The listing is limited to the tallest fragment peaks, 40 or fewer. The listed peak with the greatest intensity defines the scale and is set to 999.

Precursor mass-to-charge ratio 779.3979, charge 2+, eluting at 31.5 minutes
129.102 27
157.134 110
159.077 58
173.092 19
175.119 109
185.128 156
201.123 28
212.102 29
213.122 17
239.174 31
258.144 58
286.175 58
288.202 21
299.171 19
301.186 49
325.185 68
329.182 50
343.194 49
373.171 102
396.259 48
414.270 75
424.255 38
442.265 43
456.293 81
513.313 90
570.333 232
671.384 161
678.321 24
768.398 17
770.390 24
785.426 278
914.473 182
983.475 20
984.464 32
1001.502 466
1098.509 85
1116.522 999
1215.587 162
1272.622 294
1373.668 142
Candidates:
1) LATGVDSENTGGPAIR [very high]
Explained intensity: 95% | Bonds covered: 13 of 15 | Taxon: Sordaria macrospora | Neutral mass: 1556.781 Da
Peak identities:
1116.522	y(11)
1001.502	y(10)
1272.622	y(13)
785.426	y(8)
570.333	y(6)
914.473	y(9)
1215.587	y(12)
671.384	y(7)
185.128	b(2)
1373.668	y(14)
157.134	a(2)
175.119	y(1)
373.171	internal TGVD
513.313	y(5)
1098.509	y(11)-H2O
456.293	y(4)
414.270	a(5)
325.185	b(4)-H2O
258.144	internal TGV
159.077	internal TG
286.175	b(3)
329.182	internal ATGV
343.194	b(4)
442.265	b(5)
424.255	b(5)-H2O
984.464	y(10)-NH3
212.102	internal GGP
770.390	prec-H2O++
678.321	y(14)-H2O++
288.202	y(2)
983.475	y(10)-H2O
173.092	internal AT
768.398	y(8)-NH3

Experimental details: Derived from Sordaria macrospora. Recorded for this sample: strain: R19027 (wild type); genotype: wild type; genome: PRJNA391581; material: mycelium; time: 7 days; medium: BMM liquid medium; method: trypsin digestion, pH 8. The protease used was trypsin.